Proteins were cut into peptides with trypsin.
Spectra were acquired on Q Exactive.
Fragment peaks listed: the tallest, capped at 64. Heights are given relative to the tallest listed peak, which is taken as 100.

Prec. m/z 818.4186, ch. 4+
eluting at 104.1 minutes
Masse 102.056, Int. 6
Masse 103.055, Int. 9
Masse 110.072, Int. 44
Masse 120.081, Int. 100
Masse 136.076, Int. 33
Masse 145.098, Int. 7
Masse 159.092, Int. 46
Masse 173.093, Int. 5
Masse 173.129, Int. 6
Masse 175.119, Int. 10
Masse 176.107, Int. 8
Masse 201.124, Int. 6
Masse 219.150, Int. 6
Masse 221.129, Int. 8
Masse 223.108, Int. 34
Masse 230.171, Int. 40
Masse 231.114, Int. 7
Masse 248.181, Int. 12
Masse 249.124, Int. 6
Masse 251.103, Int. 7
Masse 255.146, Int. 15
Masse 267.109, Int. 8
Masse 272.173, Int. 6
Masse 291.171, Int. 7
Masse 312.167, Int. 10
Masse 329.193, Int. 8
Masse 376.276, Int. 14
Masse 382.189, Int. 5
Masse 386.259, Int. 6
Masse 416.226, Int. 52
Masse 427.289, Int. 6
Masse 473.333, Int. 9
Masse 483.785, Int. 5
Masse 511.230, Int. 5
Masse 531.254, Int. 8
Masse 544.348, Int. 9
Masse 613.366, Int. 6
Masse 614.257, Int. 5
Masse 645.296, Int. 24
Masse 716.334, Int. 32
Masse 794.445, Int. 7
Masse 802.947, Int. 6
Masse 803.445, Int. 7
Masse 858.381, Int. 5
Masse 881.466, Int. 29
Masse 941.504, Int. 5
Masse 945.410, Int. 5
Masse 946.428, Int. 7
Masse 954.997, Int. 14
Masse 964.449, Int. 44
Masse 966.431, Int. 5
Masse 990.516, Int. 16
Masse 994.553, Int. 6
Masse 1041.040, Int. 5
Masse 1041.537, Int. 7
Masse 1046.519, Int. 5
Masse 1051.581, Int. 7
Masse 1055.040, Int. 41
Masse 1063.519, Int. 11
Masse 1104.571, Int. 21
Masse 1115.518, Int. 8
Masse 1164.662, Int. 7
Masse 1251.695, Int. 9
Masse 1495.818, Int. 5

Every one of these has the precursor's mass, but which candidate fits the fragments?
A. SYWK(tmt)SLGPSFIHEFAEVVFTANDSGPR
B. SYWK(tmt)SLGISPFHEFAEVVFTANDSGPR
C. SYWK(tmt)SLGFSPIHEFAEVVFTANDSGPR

Candidate B, SYWK(tmt)SLGISPFHEFAEVVFTANDSGPR. The matched b and y ions number 19 for A, 21 for B and 19 for C.

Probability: 0.99
Labelled peaks:
102.056  imm(E)
110.072  imm(H)
120.081  imm(F)
136.076  imm(Y)
145.098  int(TA-28)
159.092  imm(W)
173.093  int(TA)
173.129  int(SL-28)
175.119  y1
201.124  int(SL)
221.129  int(FT-28)
223.108  a2
230.171  tag ion
231.114  int(FT-18)
249.124  int(FT)
251.103  b2
255.146  y2-17
267.109  int(HE)
272.173  y2
312.167  y3-17
329.193  y3
382.189  int(PFH)
416.226  y4
511.230  int(PFHE)
531.254  y5
544.348  int(WK(tmt))
645.296  y6
716.334  y7
794.445  b4
881.466  b5
954.997  b14(2+)
964.449  y9
990.516  b15(2+)
994.553  b6
1046.519  b16-17(2+)
1051.581  b7
1055.040  b16(2+)
1063.519  y10
1104.571  b17(2+)
1164.662  b8
1251.695  b9
1495.818  b11